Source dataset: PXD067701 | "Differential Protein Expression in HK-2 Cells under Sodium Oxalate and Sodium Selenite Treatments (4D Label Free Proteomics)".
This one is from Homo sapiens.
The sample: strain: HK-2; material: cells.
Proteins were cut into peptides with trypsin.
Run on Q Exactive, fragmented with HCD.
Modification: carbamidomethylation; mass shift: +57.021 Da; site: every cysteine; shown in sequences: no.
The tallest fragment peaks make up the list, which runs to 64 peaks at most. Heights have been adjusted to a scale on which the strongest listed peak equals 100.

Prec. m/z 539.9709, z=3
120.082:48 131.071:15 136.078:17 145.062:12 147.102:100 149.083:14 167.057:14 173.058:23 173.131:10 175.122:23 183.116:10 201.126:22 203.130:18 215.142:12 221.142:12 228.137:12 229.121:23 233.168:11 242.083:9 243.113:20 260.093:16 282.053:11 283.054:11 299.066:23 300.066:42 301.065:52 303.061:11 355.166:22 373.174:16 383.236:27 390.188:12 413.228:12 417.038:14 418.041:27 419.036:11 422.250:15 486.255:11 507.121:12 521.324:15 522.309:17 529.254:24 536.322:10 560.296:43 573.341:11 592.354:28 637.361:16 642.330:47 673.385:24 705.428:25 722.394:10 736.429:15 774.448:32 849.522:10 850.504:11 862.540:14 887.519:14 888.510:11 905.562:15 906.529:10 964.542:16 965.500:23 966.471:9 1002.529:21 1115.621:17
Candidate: INQFLDLTLFTHR, probability 99%
Precursor error: +14.4 ppm
Share of listed intensity explained: 20%
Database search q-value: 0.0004
Source protein: Monocarboxylate transporter 1 (SLC16A1, P53985)
Position in protein: 249-261
Species: Homo sapiens
Neutral mass: 1616.891 Da
Cleavage: one end was not made by the enzyme
Order not shown by the fragments: I1-N2, Q3-F4, T11-H12
Labelled peaks:
m/z 120.082: Imm-F
m/z 175.122: y1
m/z 228.137: b2
m/z 413.228: y3
m/z 560.296: y4
m/z 673.385: y5
m/z 722.394: b12 2+
m/z 774.448: y6
m/z 887.519: y7
m/z 1002.529: y8
m/z 1115.621: y9